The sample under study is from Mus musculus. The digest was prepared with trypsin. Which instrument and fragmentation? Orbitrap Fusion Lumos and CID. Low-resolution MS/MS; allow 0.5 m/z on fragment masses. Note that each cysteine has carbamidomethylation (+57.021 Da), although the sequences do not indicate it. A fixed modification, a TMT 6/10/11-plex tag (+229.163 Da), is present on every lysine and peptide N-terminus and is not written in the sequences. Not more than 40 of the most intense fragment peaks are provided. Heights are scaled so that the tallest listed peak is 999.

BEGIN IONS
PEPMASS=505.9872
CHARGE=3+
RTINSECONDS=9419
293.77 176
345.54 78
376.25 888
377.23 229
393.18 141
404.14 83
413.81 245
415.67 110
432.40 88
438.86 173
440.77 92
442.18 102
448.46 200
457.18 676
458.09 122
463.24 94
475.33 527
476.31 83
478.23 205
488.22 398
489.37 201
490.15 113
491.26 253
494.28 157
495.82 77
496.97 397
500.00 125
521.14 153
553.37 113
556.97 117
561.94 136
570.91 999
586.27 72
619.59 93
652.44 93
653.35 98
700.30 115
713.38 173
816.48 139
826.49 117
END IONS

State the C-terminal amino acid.
Residue: lysine (K).

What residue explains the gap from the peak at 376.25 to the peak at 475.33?
The residue matching the gap of 99.08 is valine (V), residue mass 99.07.

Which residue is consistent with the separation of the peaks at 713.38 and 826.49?
The match is leucine or isoleucine (L/I): gap 113.11, residue mass 113.08.

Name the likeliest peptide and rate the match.
IQLELSQVK - confident, 98%

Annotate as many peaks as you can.
y4++	345.54
y1	376.25
y1 iso1	377.23
b5++	413.81
b6-H2O++	448.46
b6++	457.18
y2	475.33
y2 iso1	476.31
precursor-H2O+++	500.00
b8-H2O++	561.94
b8++	570.91
y3-NH3	586.27
b4	713.38
b5	826.49

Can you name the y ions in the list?
y1, y2 and y4.

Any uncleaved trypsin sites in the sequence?
No missed sites.